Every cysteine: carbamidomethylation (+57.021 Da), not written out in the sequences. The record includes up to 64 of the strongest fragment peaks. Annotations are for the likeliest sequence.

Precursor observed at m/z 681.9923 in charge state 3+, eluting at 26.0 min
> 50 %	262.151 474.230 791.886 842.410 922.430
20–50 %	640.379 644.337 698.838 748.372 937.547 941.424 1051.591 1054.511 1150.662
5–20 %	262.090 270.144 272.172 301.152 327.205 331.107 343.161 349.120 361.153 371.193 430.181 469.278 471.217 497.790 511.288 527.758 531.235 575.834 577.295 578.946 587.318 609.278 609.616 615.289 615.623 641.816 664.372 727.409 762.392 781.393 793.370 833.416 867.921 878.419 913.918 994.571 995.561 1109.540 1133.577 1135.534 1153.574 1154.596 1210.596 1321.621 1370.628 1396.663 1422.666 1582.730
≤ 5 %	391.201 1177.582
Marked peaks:
262.151: y2 +SR
474.230: y4 +PD
587.318: y5 +I
644.337: y6 +G
781.393: y7 +H
391.201: y7^2
941.424: y8 +C
471.217: y8^2
1054.511: y9 +I
527.758: y9^2
1153.574: y10 +V
577.295: y10^2
641.816: y11^2 +E
1396.663: y12 +N
698.838: y12^2
748.372: y13^2 +V
791.886: y14^2 +S
842.410: y15^2 +T
922.430: y16^2 +C
615.289: y16^3
361.153: b3 +SLC
913.918: y16-NH3^2
301.152: SVN internal
331.107: CTS-H2O internal
343.161: VNE internal
349.120: CTS internal
615.623: y16^3 isotope
Candidate sequences: {"SLCTSVNEVICHGIPDSR": "99%"}
Mods: only the fixed ones
Theoretical neutral mass: 2042.9514 Da
Cleavages seen: 14 of 17
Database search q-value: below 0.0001
Protein: Methionine aminopeptidase (map, Q1CWM6)
Protein positions: 149-166
Observed mass: 2042.955 Da
Order not shown by the fragments: S1-L2, P15-D16, S17-R18
Apparently also in the isolation window: LVVGGPLSPATVPR, 2+, precursor 681.91. Ions: y2 272.172, y6 640.379, y7 727.409, y9 937.547, y10 994.571, y11 1051.591, y12 1150.662

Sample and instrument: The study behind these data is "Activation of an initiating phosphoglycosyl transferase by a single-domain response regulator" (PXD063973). Organism of origin: Myxococcus xanthus DK 1622. Sample details: strain: DK1622 background; material: cells. Enzymatic digestion was performed using trypsin. MS2 spectra: HCD, acquired on Orbitrap Exploris 480.